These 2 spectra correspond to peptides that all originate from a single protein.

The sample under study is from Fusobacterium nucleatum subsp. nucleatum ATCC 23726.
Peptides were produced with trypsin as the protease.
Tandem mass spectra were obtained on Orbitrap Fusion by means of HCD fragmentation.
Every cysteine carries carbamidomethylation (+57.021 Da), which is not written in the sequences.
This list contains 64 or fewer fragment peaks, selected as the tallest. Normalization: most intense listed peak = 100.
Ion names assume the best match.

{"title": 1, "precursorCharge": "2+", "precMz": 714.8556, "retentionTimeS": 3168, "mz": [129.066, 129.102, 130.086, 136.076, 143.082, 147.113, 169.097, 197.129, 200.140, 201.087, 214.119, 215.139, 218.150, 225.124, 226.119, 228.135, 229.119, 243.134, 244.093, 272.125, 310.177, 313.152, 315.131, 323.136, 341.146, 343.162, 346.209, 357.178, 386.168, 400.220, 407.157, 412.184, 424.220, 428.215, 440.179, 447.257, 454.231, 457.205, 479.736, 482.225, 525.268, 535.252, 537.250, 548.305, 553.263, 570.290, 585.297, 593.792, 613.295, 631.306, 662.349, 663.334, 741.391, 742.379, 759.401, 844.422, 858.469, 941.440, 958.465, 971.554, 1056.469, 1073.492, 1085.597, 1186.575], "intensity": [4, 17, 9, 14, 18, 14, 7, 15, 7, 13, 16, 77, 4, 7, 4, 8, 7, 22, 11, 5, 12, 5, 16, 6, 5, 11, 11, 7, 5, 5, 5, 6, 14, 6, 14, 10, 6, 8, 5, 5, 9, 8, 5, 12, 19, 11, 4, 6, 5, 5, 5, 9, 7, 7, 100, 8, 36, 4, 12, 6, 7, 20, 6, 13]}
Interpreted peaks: 147.11 y1 +K | 310.18 y2 +Y | 424.22 y3 +N | 553.26 y4 +E | 844.42 y6 +KY | 958.47 y7 +N | 479.74 y7²⁺ | 1073.49 y8 +D | 537.25 y8²⁺ | 1186.58 y9 +I | 593.79 y9²⁺ | 243.13 b2 +EI | 129.10 y1-H2O | 130.09 y1-NH3 | 535.25 y4-H2O | 941.44 y7-NH3 | 1056.47 y8-NH3 | 225.12 b2-H2O | 215.14 a2 | 343.16 int(IDN) | 407.16 int(YEN) | 136.08 Imm-Y
Top candidate: EIIDNKYENYK (prob. 99%)

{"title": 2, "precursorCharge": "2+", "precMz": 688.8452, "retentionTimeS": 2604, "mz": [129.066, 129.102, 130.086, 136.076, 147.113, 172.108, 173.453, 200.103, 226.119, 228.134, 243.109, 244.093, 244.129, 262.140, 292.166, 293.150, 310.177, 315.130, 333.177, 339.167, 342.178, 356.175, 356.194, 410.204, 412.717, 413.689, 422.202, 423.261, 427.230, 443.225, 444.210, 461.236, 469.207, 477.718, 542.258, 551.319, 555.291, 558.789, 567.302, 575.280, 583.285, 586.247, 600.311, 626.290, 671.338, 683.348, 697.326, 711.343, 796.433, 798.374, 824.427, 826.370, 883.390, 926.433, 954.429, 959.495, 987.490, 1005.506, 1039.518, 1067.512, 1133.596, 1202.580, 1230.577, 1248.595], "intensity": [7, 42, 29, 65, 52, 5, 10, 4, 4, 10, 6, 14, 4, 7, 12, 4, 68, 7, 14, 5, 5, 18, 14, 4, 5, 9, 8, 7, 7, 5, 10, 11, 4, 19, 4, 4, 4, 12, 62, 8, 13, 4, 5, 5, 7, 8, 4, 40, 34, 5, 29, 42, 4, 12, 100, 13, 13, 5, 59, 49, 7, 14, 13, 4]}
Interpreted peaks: 147.11 y1 +K | 310.18 y2 +Y | 423.26 y3 +I | 551.32 y4 +Q | 1133.60 y9 | 567.30 y9²⁺ | 129.07 b2 +AG | 244.09 b3 +D | 626.29 b6 +PER | 697.33 b7 +A | 826.37 b8 +E | 413.69 b8²⁺ | 954.43 b9 +Q | 477.72 b9²⁺ | 1067.51 b10 +I | 1230.58 b11 +Y | 129.10 y1-H2O | 130.09 y1-NH3 | 292.17 y2-H2O | 293.15 y2-NH3 | 558.79 y9-NH3²⁺ | 469.21 b9-NH3²⁺ | 798.37 a8 | 926.43 a9 | 1039.52 a10 | 1202.58 a11 | 583.29 int(PERAE) | 711.34 int(PERAEQ) | 136.08 Imm-Y
Top candidate: AGDPERAEQIYK (prob. 99%)

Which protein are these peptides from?
Tetratricopeptide repeat protein (HMPREF0397_1026, D5RCU1).

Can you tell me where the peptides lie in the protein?
EIIDNKYENYK (152-162), AGDPERAEQIYK (454-465).

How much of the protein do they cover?
In residues: 23 of 936, or 2%.